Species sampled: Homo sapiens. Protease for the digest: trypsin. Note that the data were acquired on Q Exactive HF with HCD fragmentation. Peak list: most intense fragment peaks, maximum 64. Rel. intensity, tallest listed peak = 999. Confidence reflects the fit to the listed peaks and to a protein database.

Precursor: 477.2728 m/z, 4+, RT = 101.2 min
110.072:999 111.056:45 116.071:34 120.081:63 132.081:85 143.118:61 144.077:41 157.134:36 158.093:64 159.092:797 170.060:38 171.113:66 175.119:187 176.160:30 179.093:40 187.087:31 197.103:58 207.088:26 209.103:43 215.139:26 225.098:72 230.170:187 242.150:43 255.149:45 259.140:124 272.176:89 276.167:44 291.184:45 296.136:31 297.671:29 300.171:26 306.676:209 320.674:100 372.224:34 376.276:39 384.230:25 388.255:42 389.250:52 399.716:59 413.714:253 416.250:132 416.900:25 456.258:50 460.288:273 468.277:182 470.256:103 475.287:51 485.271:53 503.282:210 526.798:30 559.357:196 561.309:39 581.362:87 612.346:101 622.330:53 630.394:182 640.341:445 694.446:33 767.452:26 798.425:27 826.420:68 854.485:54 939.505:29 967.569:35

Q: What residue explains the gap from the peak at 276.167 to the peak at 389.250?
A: The distance between the peaks is 113.083, which fits the residue mass of leucine or isoleucine (L/I), 113.084.

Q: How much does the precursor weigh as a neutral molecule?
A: 1905.062 Da, the result of (m/z minus 1.00728) times 4.

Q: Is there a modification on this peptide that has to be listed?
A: Yes, a TMT 6/10/11-plex tag on the N-terminus.

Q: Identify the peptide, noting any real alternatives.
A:
  [+229.1629]-WSHWILSHAVALTR, 99%

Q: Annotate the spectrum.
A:
- imm. H, 110.072
- imm. W, 159.092
- b3, 640.341
- y4, 460.288
- b4++, 413.714
- b2, 503.282
- y5, 559.357
- y1, 175.119
- whole tag, 230.170
- y6, 630.394
- b1, 416.250
- y2-NH3, 259.140
- b5++, 470.256
- a3, 612.346
- b3++, 320.674
- internal WI-CO, 272.176
- internal SH, 225.098
- b4, 826.420
- internal AV, 171.113
- y1-NH3, 158.093
- internal AV-CO, 143.118
- internal SH-CO, 197.103
- y8, 854.485
- b3-H2O, 622.330
- b2-H2O, 485.271
- y3, 389.250
- a2, 475.287
- y2, 276.167
- internal HA, 209.103
- internal AVA, 242.150
- a1, 388.255
- b7-H2O++, 561.309
- y9, 967.569
- y3-NH3, 372.224
- internal SHA, 296.136
- b6++, 526.798
- b5, 939.505
- a4, 798.425
- y7, 767.452
- internal LT, 215.139
- internal WI, 300.171
- internal SH-H2O, 207.088
- y7++, 384.230